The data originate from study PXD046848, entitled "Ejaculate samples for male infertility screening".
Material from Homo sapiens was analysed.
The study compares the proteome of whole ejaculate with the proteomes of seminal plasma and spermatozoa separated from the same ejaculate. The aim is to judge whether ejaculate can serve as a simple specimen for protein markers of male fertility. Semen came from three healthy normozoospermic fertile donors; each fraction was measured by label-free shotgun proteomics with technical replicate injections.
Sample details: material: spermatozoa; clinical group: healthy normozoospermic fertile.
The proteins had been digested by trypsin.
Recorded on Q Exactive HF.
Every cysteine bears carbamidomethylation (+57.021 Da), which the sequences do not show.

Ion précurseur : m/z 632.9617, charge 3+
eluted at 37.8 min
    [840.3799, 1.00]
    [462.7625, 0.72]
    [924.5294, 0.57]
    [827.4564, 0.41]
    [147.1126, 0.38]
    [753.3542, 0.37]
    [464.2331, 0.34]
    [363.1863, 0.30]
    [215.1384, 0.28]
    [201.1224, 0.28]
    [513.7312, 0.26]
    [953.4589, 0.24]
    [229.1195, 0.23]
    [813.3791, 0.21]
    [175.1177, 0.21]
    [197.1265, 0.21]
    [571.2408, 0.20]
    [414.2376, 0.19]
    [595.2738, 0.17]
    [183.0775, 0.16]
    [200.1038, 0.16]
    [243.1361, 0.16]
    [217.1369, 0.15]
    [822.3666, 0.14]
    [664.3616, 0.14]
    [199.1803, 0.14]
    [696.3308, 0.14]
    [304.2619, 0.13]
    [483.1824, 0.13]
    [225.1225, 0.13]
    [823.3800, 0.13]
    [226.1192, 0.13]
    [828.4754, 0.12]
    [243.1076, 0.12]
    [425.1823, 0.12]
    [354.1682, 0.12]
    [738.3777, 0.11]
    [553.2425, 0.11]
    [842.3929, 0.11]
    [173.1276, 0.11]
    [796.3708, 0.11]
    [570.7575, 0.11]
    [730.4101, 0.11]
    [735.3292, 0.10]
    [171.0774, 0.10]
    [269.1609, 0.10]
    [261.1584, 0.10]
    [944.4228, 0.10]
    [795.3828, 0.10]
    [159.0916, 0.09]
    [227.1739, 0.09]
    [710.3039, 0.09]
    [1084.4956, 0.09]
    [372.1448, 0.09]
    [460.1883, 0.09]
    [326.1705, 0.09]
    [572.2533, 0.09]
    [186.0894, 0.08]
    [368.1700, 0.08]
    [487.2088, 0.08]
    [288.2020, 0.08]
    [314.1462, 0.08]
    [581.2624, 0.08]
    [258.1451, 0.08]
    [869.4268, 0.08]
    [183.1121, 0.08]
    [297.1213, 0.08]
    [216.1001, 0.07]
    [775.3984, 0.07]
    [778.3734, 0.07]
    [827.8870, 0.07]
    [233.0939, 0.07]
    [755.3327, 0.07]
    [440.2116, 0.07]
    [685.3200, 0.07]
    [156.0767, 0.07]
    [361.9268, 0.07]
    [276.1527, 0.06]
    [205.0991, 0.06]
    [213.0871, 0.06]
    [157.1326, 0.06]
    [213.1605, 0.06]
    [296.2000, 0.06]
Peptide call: AQGGQELEMISGTMTSEK - 0.99
Formula: C76H129N21O31S2 | Monoisotopic mass: 1895.8605 Da | Precursor mass error: +1.5 ppm | Intensity explained: 37% | Bond coverage: 13 of 17 | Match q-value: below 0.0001 | Source protein: Golgi-associated RAB2 interactor protein 3 (GARIN3, Q8TC56) | Organism: Homo sapiens | Order taken from the database: A1-Q2, Q5-E6, L7-E8
Explained peaks: y1 = 147.11, y2 = 276.15, y3 = 363.19, y4 = 464.23, y5 = 595.27, y6 = 696.33, y7 = 753.35, y8 = 840.38, y9 = 953.46, y10 = 1084.50, b2 = 200.10, b4 = 314.15, b6 = 571.24, b8 = 813.38, b9 = 944.42, y2-18 = 258.15, y7-18 = 735.33, y7-18^2 = 368.17, y8-18 = 822.37, b2-17 = 183.08, b4-17 = 297.12, b5-17 = 425.18, b6-18 = 553.24, QGG internal = 243.11